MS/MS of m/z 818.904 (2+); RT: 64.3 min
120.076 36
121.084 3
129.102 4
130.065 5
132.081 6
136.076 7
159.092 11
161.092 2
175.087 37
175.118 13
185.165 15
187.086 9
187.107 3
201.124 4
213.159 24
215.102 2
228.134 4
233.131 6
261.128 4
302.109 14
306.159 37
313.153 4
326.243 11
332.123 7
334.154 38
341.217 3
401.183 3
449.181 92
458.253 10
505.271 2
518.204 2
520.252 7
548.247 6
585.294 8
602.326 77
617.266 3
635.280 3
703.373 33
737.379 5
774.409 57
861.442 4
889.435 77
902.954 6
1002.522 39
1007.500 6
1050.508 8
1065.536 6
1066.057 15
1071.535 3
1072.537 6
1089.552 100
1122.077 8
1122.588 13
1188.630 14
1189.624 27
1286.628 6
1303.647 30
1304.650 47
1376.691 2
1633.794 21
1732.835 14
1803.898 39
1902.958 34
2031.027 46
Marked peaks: {"y1": 175.118, "y5": 505.271, "y6": 602.326, "y7": 703.373, "y8": 774.409, "y9": 889.435, "y10": 1002.522, "y11": 1089.552, "y12": 1188.630, "y13": 1303.647, "b2": 334.154, "b3": 449.181, "b4": 548.247, "b5": 635.280, "y6-NH3": 585.294, "y11-H2O": 1071.535, "y13-NH3": 1286.628, "b5-H2O": 617.266, "a2": 306.159, "a4": 520.252, "internal VS": 187.107, "internal SL": 201.124, "internal DV": 215.102, "internal WDV": 401.183, "imm(W)": 159.092, "y13 13C": 1304.650}
Best candidate: FWDVSLDATPGTTAR
Probability correct: 0.99
Mods: none | Formula: C73H109N19O24 | Explained intensity: 60% | Cleavages seen: 10 of 14 | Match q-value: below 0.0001 | From protein: Nucleoporin NUP37 (SMACR_12120, A0A8S8ZJ34) | Residues: 258-272 | Organism: Sordaria macrospora | Neutral mass: 1635.793 Da | Order taken from the database: F1-W2, G11-A14
Likely interfering peptide: IVLVQVAVPSRQDVEEYQNLR (3+), giving b2 213.159, b3 326.243, y13 1633.794, y15 1803.898, y16 1902.958, y17 2031.027

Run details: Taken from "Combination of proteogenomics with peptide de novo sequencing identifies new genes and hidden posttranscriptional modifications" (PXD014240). The sample is from Sordaria macrospora. Digestion enzyme: trypsin.